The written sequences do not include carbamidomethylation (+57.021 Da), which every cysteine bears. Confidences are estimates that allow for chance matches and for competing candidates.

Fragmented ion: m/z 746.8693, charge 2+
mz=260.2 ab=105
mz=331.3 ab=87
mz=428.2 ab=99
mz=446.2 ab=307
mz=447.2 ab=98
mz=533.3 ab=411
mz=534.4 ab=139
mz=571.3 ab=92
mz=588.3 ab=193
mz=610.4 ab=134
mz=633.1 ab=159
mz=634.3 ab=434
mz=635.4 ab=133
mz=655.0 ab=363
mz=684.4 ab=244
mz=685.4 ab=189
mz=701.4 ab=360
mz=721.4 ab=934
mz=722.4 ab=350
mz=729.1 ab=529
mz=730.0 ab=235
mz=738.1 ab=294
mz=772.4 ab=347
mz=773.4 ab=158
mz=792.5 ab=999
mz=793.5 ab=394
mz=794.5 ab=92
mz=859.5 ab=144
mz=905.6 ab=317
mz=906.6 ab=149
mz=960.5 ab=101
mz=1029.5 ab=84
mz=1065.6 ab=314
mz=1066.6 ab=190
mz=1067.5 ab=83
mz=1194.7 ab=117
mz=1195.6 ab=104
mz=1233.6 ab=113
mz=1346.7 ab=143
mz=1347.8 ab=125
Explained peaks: 260.2 -> y2 +LK; 331.3 -> y3 +A; 446.2 -> y4 +N(deam); 533.3 -> y5 +S; 634.3 -> y6 +T; 721.4 -> y7 +S; 792.5 -> y8 +A; 905.6 -> y9 +I; 1065.6 -> y10 +C; 1194.7 -> y11 +E; 655.0 -> y12(2+) +N; 428.2 -> b4; 588.3 -> b5 +C; 701.4 -> b6 +I; 772.4 -> b7 +A; 859.5 -> b8 +S; 960.5 -> b9 +T; 1233.6 -> b12 +SN(deam)A; 1346.7 -> b13 +L; 571.3 -> b5-NH3; 684.4 -> b6-NH3; 1029.5 -> b10-H2O; 738.1 -> precursor-H2O(2+); 447.2 -> y4+i; 534.4 -> y5+i; 635.4 -> y6+i; 722.4 -> y7+i; 773.4 -> b7+i; 793.5 -> y8+i; 906.6 -> y9+i; 1066.6 -> y10+i; 1195.6 -> y11+i; 1347.8 -> b13+i
Sequence: ALNECIASTSN(deam)ALK (98%)
Monoisotopic mass: 1491.7239 Da
Explained intensity: 86%
Cleavages seen: 12 of 13
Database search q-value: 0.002
Organism: Saccharomyces cerevisiae
Precursor neutral mass: 1491.724 Da
Order not shown by the fragments: A1-L2

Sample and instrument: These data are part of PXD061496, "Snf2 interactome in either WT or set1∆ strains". The sample is from Saccharomyces cerevisiae. Conditions of this sample: material: Snf2-GFP affinity purification; extract: GFP nanobody pull-down, in-gel trypsin digest. The peptides result from digestion with trypsin. Run on Orbitrap Fusion. MS2 resolution: low (0.5 m/z tolerance).